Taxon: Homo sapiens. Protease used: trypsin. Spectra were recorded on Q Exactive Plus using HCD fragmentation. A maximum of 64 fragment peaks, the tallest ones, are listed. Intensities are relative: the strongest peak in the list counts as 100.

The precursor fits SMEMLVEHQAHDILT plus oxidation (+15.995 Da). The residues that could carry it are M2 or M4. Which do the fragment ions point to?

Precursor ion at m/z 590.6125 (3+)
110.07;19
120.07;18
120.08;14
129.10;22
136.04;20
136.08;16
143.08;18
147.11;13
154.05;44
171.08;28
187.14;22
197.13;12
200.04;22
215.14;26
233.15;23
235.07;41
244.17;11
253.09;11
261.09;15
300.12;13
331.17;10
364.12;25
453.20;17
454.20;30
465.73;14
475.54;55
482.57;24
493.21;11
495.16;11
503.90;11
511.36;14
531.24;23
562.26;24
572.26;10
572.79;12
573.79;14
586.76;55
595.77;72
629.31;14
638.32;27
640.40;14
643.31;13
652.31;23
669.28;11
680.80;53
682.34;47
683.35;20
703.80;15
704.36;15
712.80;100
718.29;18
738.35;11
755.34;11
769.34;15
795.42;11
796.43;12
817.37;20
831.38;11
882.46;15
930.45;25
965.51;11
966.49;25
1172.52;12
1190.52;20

Ion(s) b2 at 235.07 and b3 at 364.12: match for M2, no match for M4. The site is M2: SM[+15.9949]EMLVEHQAHDILT.

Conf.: very high, 99%
Fragment assignments:
- 110.07: immonium H
- 120.07: y1
- 171.08: b2-CH4SO
- 215.14: y2-H2O
- 233.15: y2
- 235.07: b2
- 300.12: b3-CH4SO
- 364.12: b3
- 495.16: b4
- 572.79: y10-H2O++
- 586.76: b10++
- 643.31: b6-CH4SO
- 703.80: b12-H2O++
- 712.80: b12++
- 769.34: b13++
- 817.37: b14-NH3++
- 1172.52: b10